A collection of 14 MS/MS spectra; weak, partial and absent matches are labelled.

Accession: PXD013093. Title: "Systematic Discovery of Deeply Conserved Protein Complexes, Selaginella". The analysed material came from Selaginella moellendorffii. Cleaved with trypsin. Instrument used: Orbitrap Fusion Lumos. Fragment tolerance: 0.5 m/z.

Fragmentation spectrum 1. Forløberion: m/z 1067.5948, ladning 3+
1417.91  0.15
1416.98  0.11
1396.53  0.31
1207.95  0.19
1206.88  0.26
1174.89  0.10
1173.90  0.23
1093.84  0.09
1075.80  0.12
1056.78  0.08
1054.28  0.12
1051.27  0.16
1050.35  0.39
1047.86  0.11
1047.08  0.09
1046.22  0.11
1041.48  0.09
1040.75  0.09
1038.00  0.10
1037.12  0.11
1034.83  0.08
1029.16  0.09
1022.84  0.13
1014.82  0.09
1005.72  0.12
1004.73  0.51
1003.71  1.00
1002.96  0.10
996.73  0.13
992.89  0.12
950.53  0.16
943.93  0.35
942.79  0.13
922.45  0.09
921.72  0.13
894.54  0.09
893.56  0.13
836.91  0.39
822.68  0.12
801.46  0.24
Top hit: none found

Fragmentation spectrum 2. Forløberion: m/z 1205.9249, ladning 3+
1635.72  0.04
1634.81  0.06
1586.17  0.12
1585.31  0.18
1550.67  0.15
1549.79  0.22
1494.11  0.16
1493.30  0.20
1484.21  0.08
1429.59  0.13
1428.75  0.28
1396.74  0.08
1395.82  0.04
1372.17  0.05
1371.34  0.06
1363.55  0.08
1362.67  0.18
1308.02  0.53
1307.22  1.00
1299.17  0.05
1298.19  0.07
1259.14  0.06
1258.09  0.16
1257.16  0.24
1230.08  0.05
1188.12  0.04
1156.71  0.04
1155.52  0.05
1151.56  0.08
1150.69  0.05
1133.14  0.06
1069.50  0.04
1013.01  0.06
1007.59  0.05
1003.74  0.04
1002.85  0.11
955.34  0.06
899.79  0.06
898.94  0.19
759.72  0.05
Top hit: AFQVALEDQPGGTYIDLPSDVLHEN(deam)ISVEEAEK at M+1
Reliability: 0.70
Alternatives: anything else (0.30)
Interpreted peaks:
* 898.94 = y(16)++
* 955.34 = y(17)++
* 1013.01 = y(18)++
* 1069.50 = y(19)++
* 1133.14 = y(31)+++
* 1151.56 = y(20)++
* 1230.08 = y(22)++
* 1298.19 = y(24)-H2O++
* 1307.22 = y(24)++
* 1371.34 = y(25)++
* 1428.75 = y(26)++
* 1484.21 = y(27)-H2O++
* 1493.30 = y(27)++
* 1549.79 = y(28)++
* 1585.31 = y(29)++

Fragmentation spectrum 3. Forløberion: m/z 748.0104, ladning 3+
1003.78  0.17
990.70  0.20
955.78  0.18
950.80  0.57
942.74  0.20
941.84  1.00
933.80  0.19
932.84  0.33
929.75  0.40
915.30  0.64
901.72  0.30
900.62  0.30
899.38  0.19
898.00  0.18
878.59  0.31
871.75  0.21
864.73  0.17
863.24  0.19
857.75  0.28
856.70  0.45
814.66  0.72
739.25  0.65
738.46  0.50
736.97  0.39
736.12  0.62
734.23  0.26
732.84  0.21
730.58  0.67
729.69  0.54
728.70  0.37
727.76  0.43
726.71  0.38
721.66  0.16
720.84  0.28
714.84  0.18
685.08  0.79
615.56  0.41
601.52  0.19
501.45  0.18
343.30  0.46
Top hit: AMM(diox)ISDAM(ox)ETGTVQINSAPAR
Reliability: 0.15
Alternatives: AM(diox)MISDAM(ox)ETGTVQINSAPAR (0.15); AM(diox)M(ox)ISDAMETGTVQINSAPAR (0.05); anything else (0.65)
The fragments leave the site open.
Interpreted peaks, assuming the first:
* 343.30 = y(3)
* 501.45 = y(5)
* 615.56 = y(6)
* 685.08 = b(13)-H2O++
* 814.66 = b(15)++
* 856.70 = y(8)
* 857.75 = y(8) isotope
* 871.75 = b(16)++
* 899.38 = b(8)
* 915.30 = b(17)++
* 941.84 = b(18)-H2O++
* 950.80 = b(18)++
* 955.78 = y(9)

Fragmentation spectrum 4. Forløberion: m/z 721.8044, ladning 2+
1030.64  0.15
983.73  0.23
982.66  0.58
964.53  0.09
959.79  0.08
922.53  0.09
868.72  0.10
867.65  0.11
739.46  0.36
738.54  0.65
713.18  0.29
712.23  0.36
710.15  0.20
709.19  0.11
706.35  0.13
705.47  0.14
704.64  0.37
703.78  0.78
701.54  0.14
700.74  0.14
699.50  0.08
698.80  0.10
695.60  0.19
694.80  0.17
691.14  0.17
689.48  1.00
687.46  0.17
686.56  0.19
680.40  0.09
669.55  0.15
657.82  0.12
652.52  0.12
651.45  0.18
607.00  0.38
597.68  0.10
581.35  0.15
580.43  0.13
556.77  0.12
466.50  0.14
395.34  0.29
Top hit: ETTEN(deam)ESANAGYR
Reliability: 0.50
Alternatives: ETTENESAN(deam)AGYR (0.45)
The fragments leave the site open.
Interpreted peaks, assuming the first:
* 395.34 = y(3)
* 466.50 = y(4)
* 580.43 = y(5)
* 607.00 = y(11)++
* 651.45 = y(6)
* 738.54 = y(7)
* 739.46 = y(7) isotope
* 867.65 = y(8)
* 964.53 = y(9)-H2O
* 982.66 = y(9)
* 983.73 = y(9) isotope
* 1030.64 = b(10)-H2O

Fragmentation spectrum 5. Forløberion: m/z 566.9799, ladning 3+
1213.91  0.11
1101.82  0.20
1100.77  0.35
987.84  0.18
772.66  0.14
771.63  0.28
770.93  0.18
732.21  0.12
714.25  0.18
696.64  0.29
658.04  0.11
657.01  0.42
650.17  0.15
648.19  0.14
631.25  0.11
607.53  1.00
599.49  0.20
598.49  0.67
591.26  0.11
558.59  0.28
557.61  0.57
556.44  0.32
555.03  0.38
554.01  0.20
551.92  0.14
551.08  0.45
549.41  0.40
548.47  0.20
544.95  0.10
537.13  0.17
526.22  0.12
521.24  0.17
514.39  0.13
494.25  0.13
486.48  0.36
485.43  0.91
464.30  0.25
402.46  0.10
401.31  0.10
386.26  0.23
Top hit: GTIEWAISELIVNPR at M+1
Reliability: 0.99
Monoisotopic mass: 1696.9148 Da
Interpreted peaks:
* 386.26 = y(3)
* 401.31 = b(4)
* 464.30 = y(8)++
* 485.43 = y(4)
* 486.48 = y(4) isotope
* 494.25 = b(9)++
* 521.24 = y(9)++
* 551.08 = b(10)++
* 556.44 = y(10)++
* 598.49 = y(5)
* 599.49 = y(5) isotope
* 607.53 = b(11)++
* 648.19 = b(12)-H2O++
* 657.01 = b(12)++
* 714.25 = y(12)++ or b(13)++
* 770.93 = y(13)++
* 771.63 = b(7)
* 772.66 = b(7) isotope
* 1100.77 = b(10)
* 1101.82 = b(10) isotope
* 1213.91 = b(11)

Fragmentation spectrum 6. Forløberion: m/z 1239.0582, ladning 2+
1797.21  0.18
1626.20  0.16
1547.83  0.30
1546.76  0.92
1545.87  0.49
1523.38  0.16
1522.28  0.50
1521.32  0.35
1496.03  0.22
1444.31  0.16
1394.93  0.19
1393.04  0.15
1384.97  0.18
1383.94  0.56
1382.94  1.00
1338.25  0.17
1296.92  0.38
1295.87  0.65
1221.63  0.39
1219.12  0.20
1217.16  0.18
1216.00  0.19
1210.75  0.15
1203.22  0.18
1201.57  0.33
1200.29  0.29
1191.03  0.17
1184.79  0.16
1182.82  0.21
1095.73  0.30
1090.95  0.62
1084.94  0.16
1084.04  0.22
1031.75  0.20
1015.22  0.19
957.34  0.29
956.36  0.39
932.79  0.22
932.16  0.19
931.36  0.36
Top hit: PAYYWGDEISPDDFYAQQGVR
Reliability: 0.60
Alternatives: anything else (0.40)
Interpreted peaks:
* 1095.73 = b(9)
* 1182.82 = b(10)
* 1191.03 = y(20)++
* 1295.87 = y(11)
* 1296.92 = y(11) isotope
* 1382.94 = y(12)
* 1383.94 = y(12) isotope
* 1394.93 = b(12)
* 1496.03 = y(13)
* 1797.21 = y(16)

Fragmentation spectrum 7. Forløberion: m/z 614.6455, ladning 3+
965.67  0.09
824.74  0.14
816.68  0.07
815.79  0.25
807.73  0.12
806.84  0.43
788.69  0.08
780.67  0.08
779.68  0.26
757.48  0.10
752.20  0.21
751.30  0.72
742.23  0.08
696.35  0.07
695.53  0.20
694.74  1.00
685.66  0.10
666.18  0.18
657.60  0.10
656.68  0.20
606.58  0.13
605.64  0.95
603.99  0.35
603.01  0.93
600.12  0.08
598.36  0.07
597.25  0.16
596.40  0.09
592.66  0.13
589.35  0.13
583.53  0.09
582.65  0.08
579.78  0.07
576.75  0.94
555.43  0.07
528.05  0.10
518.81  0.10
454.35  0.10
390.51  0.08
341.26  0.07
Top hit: NPELGFEEHQTSALIR at M+1
Reliability: 0.95
Monoisotopic mass: 1839.9115 Da
Interpreted peaks:
* 341.26 = b(3)
* 528.05 = y(9)++
* 576.75 = y(15)+++
* 592.66 = y(10)++
* 666.18 = y(11)++
* 685.66 = b(12)++ or y(12)-H2O++
* 694.74 = y(12)++
* 751.30 = y(13)++
* 788.69 = y(7)
* 815.79 = y(14)++

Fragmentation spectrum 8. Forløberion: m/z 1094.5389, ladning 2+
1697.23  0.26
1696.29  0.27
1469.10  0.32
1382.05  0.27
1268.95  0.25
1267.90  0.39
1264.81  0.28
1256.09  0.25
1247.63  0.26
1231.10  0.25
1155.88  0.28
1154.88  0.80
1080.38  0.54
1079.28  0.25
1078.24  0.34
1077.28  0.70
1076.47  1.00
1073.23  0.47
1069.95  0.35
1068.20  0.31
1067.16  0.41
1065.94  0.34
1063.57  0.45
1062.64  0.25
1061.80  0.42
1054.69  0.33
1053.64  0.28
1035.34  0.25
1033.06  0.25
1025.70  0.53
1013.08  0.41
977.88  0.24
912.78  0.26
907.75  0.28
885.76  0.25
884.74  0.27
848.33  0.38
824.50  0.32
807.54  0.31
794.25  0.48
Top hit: NLEEFSSLIENSPNHTVTR at M+1
Reliability: 0.65
Alternatives: anything else (0.35)
Interpreted peaks:
* 807.54 = b(7)
* 824.50 = y(7)
* 1025.70 = y(9)
* 1154.88 = y(10)
* 1155.88 = y(10) isotope
* 1267.90 = y(11)
* 1268.95 = y(11) isotope

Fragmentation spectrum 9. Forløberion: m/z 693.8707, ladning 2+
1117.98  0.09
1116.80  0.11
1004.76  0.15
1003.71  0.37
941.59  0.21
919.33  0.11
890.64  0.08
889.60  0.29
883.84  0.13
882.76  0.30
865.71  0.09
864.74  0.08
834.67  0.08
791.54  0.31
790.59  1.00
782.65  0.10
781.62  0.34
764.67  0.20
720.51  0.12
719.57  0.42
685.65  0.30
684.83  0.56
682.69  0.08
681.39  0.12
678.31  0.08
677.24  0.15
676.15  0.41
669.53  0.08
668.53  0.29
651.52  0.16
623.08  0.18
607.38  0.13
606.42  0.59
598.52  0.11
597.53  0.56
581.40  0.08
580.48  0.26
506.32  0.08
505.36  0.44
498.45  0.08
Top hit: AAQLNVALTN(deam)GSAR
Reliability: 0.90
Monoisotopic mass: 1385.7263 Da
Interpreted peaks:
* 498.45 = b(5)
* 505.36 = y(5)
* 506.32 = y(5) isotope
* 580.48 = b(6)-NH3
* 581.40 = b(6)-NH3 isotope
* 597.53 = b(6)
* 598.52 = b(6) isotope
* 606.42 = y(6)
* 607.38 = y(6) isotope
* 623.08 = y(12)++
* 651.52 = b(7)-NH3
* 668.53 = b(7)
* 669.53 = b(7) isotope
* 684.83 = parent-H2O++
* 719.57 = y(7)
* 720.51 = y(7) isotope
* 764.67 = b(8)-NH3
* 781.62 = b(8)
* 782.65 = b(8) isotope
* 790.59 = y(8)
* 791.54 = y(8) isotope
* 864.74 = b(9)-H2O
* 865.71 = b(9)-NH3
* 882.76 = b(9)
* 883.84 = b(9) isotope
* 889.60 = y(9)
* 890.64 = y(9) isotope
* 1003.71 = y(10)
* 1004.76 = y(10) isotope
* 1116.80 = y(11)
* 1117.98 = y(11) isotope

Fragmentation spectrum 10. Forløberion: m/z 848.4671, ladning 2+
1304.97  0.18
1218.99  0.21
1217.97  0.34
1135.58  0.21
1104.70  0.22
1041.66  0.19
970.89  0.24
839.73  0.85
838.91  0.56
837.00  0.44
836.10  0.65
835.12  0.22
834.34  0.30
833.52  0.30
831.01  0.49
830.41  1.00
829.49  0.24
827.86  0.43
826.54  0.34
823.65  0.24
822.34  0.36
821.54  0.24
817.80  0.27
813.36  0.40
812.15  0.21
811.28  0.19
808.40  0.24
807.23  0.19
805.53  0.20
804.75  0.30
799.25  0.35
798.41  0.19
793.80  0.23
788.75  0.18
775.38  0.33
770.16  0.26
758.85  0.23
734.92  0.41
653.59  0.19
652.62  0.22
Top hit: GVAHILEHLAFSATTK at M+1
Reliability: 0.50
Alternatives: anything else (0.50)
Interpreted peaks:
* 770.16 = y(14)++
* 775.38 = b(15)++
* 838.91 = y(8)
* 970.89 = b(9)
* 1041.66 = b(10)
* 1104.70 = y(10)
* 1217.97 = y(11)
* 1218.99 = y(11) isotope

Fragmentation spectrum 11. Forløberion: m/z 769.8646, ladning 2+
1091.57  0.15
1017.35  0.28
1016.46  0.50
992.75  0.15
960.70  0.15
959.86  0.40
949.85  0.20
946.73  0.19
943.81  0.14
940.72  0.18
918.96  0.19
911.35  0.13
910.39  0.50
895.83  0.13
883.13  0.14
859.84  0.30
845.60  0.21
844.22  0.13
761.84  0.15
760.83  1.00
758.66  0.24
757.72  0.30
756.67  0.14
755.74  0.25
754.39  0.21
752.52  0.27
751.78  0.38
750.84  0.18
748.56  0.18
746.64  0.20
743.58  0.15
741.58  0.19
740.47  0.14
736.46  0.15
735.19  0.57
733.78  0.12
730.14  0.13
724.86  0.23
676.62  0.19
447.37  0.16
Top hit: DEEFATAEVVNASR at M+1
Reliability: 0.40
Alternatives: anything else (0.60)
Interpreted peaks:
* 447.37 = y(4)
* 760.83 = parent-H2O++
* 845.60 = y(8)
* 946.73 = y(9)
* 1091.57 = b(10)

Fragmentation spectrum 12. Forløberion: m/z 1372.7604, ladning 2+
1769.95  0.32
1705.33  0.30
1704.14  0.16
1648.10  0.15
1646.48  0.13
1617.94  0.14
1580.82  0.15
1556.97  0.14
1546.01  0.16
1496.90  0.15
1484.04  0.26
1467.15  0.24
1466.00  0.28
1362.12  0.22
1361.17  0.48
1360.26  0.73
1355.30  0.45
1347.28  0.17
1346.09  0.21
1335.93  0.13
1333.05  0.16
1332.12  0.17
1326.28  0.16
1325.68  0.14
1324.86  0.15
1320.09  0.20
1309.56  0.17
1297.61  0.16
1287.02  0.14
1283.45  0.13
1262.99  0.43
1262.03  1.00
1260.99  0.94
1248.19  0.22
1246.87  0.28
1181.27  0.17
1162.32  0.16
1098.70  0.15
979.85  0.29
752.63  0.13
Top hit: TLASAGAEILLGTWVPALNIFETSLR at M+1
Reliability: 0.85
Alternatives: anything else (0.15)
Monoisotopic mass: 2742.4956 Da
Interpreted peaks:
* 752.63 = y(6)
* 979.85 = y(8)
* 1260.99 = y(11)
* 1360.26 = y(12)
* 1361.17 = y(12) isotope
* 1466.00 = b(15)-H2O
* 1467.15 = b(15)-H2O isotope
* 1484.04 = b(15)
* 1546.01 = y(13)
* 1704.14 = y(15)

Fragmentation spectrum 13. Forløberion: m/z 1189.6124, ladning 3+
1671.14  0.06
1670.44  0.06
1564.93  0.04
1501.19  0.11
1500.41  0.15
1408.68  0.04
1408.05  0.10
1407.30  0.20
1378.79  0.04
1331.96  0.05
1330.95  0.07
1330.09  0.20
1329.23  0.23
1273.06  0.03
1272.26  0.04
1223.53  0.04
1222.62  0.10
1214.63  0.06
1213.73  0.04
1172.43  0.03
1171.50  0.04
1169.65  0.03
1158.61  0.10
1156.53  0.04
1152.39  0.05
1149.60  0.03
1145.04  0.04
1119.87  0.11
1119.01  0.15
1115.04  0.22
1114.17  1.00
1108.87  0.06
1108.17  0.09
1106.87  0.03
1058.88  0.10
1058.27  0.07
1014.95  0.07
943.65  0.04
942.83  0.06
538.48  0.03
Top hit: LNPNEWGVNVQSLSGSPAN(deam)FQVYTALLKPHER
Reliability: 0.45
Alternatives: LNPNEWGVNVQSLSGSPANFQ(deam)VYTALLKPHER (0.35); anything else (0.20)
The fragments leave the site open.
Interpreted peaks, assuming the first:
* 538.48 = y(4)
* 1014.95 = y(18)++
* 1058.88 = y(19)++
* 1108.17 = y(30)-H2O+++
* 1114.17 = y(30)+++
* 1149.60 = y(21)-H2O++
* 1158.61 = y(21)++
* 1213.73 = y(22)-H2O++
* 1222.62 = y(22)++
* 1272.26 = y(23)++
* 1329.23 = y(24)++ or b(25)-H2O++
* 1378.79 = y(25)++
* 1407.30 = y(26)++
* 1500.41 = y(27)++
* 1564.93 = y(28)++
* 1670.44 = y(30)++

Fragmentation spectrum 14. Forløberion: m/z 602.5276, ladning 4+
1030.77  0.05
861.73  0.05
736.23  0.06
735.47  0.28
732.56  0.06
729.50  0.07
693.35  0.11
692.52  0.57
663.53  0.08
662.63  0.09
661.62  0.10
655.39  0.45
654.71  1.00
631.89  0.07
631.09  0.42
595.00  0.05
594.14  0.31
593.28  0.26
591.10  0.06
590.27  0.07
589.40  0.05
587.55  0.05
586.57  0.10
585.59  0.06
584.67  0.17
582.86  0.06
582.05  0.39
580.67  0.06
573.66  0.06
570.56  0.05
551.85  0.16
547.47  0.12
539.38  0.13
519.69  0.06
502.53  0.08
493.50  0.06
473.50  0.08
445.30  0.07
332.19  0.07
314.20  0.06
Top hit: DSEIAM(ox)GAYQPFHTSHHHAPR at M+2
Reliability: 0.45
Alternatives: anything else (0.55)
Interpreted peaks:
* 314.20 = b(3)-H2O
* 332.19 = b(3)
* 445.30 = b(4)
* 539.38 = y(13)+++
* 582.05 = y(15)+++
* 590.27 = b(11)++
* 631.09 = y(16)+++
* 654.71 = y(17)+++
* 732.56 = b(13)++
* 735.47 = y(19)+++